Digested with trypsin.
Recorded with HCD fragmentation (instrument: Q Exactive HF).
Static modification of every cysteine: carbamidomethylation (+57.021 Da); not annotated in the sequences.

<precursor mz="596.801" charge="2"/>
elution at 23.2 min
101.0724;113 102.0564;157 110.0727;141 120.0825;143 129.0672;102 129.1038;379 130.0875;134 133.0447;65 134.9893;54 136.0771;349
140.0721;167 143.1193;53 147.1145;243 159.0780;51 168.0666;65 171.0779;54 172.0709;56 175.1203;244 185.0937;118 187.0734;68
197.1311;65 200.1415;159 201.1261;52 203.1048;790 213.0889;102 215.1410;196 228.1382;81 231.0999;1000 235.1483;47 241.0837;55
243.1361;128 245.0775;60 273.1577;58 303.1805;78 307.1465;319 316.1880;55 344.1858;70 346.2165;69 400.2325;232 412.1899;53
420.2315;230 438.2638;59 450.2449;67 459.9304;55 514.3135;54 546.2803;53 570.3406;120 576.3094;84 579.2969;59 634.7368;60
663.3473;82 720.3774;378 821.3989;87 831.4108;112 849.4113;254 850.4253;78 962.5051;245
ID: TEIEGSGVLCK
Estimated confidence: secure, 99%
Other candidates: none in contention
Mods: only the fixed ones
Theoretical neutral mass: 1191.5805 Da
Matched intensity: 60%
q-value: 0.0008
Order not fixed by the main ion series: S6-V8
Identified fragments:
- 102.0564: imm(E)
- 129.1038: y1-18
- 130.0875: y1-17
- 133.0447: imm(C(cam))
- 147.1145: y1
- 159.0780: int EG-28
- 187.0734: int EG
- 203.1048: a2
- 213.0889: b2-18
- 215.1410: int EI-28
- 231.0999: b2
- 243.1361: int EI
- 307.1465: y2
- 316.1880: a3
- 344.1858: b3
- 420.2315: y3
- 546.2803: y10^2
- 663.3473: y6
- 720.3774: y7
- 831.4108: y8-18
- 849.4113: y8
- 962.5051: y9